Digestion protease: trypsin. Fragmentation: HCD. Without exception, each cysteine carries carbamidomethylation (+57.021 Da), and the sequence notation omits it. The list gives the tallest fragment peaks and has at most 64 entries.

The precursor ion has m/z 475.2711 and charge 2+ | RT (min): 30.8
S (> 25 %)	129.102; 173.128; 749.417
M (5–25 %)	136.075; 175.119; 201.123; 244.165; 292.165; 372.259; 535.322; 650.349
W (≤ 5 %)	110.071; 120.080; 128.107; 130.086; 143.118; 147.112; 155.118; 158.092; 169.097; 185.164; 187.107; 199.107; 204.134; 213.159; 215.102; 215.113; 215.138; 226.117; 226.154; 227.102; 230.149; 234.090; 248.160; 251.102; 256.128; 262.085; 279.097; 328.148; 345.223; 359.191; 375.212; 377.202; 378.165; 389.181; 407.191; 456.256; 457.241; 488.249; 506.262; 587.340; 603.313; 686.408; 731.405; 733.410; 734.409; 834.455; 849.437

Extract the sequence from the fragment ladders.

The precursor at m/z 475.2711, charge 2+, has a neutral mass of 948.528 Da.

y series from the C-terminal end, starting value H2O + H+ (19.018):
y1 147.112: +128.094 = K
y2 244.165: +97.053 = P
y3 372.259: +128.094 = K
y4 535.322: +163.063 = Y
y5 650.349: +115.027 = perhaps D
y6 749.417: +99.068 = V
MH+ minus the last y ion: 200.12 = a gap, perhaps L/I + S, or T + V

That gives <gap 200.12>V<gap 115.027>YKPK; these steps do not settle the rest.

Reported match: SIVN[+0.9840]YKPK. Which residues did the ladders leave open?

- SI: calculated 200.116, observed 200.12
- N[+0.9840]: calculated 115.027, observed 115.027
The peptide's calculated mass is 948.528 Da.

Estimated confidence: high, 99%
Peak assignments: 129.102: y1-H2O | 130.086: y1-NH3 | 136.075: Y immonium | 147.112: y1 | 173.128: a2 | 185.164: int. IV-CO | 187.107: int. VN[+0.9840]-CO | 201.123: b2 | 213.159: int. IV | 215.102: int. VN[+0.9840] | 226.154: y2-H2O | 244.165: y2 | 251.102: int. N[+0.9840]Y-CO | 279.097: int. N[+0.9840]Y | 292.165: int. YK | 372.259: y3 | 375.212: y6^2+ | 378.165: int. VN[+0.9840]Y | 407.191: int. N[+0.9840]YK | 506.262: int. VN[+0.9840]YK | 535.322: y4 | 650.349: y5 | 749.417: y6